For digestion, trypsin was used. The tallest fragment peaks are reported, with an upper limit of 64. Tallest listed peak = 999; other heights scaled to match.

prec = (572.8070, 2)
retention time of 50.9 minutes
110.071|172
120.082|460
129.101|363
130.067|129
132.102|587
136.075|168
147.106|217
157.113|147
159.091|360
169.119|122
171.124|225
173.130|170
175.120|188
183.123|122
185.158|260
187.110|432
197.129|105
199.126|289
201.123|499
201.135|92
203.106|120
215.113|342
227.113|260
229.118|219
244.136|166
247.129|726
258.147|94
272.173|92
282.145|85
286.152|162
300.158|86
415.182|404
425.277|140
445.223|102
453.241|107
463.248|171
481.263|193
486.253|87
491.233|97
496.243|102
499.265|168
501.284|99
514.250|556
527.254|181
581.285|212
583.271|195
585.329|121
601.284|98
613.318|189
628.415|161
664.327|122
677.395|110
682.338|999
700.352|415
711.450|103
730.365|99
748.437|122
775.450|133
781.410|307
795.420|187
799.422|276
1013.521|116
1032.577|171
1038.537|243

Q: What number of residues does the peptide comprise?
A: 11 residues long.

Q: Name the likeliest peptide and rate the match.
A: VPTTDVSVVDL, 99%

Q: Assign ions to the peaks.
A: {"132.102": "y1", "247.129": "y2", "197.129": "b2", "514.250": "b5", "613.318": "b6", "700.352": "b7", "799.422": "b8", "1013.521": "b10", "229.118": "y2-H2O", "496.243": "b5-H2O", "682.338": "b7-H2O", "781.410": "b8-H2O", "486.253": "a5", "585.329": "a6", "282.145": "int PTT-H2O", "300.158": "int PTT", "415.182": "int PTTD", "601.284": "int PTTDVS"}

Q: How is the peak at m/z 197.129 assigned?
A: The ion observed at m/z 197.129 is b2. It represents the first 2 residues (VP), charge 1+.

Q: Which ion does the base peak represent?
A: At m/z 682.338: b7-H2O, corresponding to the first 7 residues (VPTTDVS), charge 1+ after loss of water.